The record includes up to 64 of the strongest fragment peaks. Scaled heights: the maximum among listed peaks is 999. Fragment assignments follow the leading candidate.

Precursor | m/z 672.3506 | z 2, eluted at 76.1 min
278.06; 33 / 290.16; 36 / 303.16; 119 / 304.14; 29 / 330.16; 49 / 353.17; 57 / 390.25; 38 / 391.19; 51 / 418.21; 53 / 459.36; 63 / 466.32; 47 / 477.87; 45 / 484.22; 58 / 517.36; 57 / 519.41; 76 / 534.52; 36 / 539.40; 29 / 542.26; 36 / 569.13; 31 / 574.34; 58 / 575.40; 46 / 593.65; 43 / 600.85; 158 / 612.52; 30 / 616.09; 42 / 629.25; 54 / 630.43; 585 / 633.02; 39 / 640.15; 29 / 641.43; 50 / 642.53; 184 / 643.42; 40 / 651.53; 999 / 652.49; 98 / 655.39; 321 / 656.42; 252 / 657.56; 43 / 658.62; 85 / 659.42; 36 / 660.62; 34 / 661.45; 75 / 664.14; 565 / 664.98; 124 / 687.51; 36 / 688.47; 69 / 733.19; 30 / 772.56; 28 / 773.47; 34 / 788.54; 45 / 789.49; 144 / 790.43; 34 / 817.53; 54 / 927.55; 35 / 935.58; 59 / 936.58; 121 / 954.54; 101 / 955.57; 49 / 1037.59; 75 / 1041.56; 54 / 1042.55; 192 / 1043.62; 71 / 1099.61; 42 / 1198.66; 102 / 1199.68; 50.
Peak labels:
y_3: 303.16
y_4: 418.21
y_5: 574.34
y_6: 687.51
y_7: 788.54
y_8: 935.58
b_8: 1041.56
b_2-H2O: 290.16
b_3-H2O: 391.19
Peptide call: [Carbamyl]-TYTFTIRDGVK
Assignment confidence: low
Runners-up: nothing close
Neutral mass: 1342.687 Da

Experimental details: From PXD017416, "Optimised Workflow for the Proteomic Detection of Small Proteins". The sample was prepared from Bacillus subtilis subsp. subtilis str. 168. Proteolysis: trypsin. Which fragmentation method? CID. MS2 resolution: low (0.5 m/z tolerance).